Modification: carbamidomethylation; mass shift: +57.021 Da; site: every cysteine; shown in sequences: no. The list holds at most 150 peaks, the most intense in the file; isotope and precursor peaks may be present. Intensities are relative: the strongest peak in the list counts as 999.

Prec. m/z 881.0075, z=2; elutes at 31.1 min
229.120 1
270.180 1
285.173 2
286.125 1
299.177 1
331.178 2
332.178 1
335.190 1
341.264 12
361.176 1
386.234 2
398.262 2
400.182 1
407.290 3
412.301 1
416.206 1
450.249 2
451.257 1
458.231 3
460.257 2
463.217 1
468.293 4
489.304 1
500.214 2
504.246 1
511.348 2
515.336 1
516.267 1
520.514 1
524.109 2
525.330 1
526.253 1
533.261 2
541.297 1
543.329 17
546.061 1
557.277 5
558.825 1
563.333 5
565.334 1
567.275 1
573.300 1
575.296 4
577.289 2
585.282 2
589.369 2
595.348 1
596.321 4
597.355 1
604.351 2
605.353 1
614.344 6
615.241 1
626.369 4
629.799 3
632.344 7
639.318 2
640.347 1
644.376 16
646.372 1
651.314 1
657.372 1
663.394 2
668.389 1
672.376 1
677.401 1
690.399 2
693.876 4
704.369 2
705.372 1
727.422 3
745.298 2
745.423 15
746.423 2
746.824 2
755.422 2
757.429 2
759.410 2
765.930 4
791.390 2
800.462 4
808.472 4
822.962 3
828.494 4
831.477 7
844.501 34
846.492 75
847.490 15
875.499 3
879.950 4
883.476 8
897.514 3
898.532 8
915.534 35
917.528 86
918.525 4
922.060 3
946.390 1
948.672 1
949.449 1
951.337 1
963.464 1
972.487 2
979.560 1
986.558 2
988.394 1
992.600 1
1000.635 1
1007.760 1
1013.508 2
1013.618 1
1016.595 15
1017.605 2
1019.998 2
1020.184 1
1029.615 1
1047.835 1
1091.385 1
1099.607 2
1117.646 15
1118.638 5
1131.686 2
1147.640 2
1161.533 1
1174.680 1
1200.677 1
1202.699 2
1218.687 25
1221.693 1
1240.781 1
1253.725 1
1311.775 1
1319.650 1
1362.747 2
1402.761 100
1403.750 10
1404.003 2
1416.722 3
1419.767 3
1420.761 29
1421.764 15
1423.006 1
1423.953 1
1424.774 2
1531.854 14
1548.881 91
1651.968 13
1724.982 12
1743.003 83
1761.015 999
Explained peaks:
450.249  y3
504.246  W(+15.99)TTV internal
515.336  a4
525.330  b4-18
543.329  b4
563.333  y4
626.369  b5-18
644.376  b5
672.376  PSVLFQ internal
727.422  b6-18
745.423  b6
746.423  b6 isotope
765.930  y13-18^2
822.962  y14-17^2
831.477  y14^2
844.501  b7
846.492  y7
847.490  y7 isotope
897.514  b8-18
915.534  b8
917.528  y8
918.525  y8 isotope
1016.595  y9
1017.605  y9 isotope
1099.607  b10
1117.646  y10
1200.677  y11-18
1218.687  y11
1311.775  b12
1402.761  y12-18
1420.761  y12
1421.764  y12 isotope
1531.854  y13-17
1548.881  y13
1761.015  parent
Peptide candidates:
1) VLKW(+15.99)TTVAPSVLFQR (90%)
Mods: oxidation on W4 | Molecular formula: C83H133N21O21 | Precursor mass error: +1.1 ppm | Explained intensity: 83% | Backbone bonds with an ion: 11 of 14

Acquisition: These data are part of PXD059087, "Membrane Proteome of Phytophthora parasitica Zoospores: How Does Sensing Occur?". Sample origin: Phytophthora nicotianae. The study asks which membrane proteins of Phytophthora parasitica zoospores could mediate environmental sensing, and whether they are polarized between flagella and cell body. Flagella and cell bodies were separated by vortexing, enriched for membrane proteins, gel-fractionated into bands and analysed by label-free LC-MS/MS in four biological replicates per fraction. Sample details: material: zoospore flagella membrane fraction; time: zoospore stage; medium: V8 liquid medium, then 2% water agar for 7 days, zoospores released in water; extract: membrane-enriched (Mem-PER), SDS-PAGE gel band in-gel tryptic digest. Digested with trypsin. Spectra were acquired on timsTOF Pro.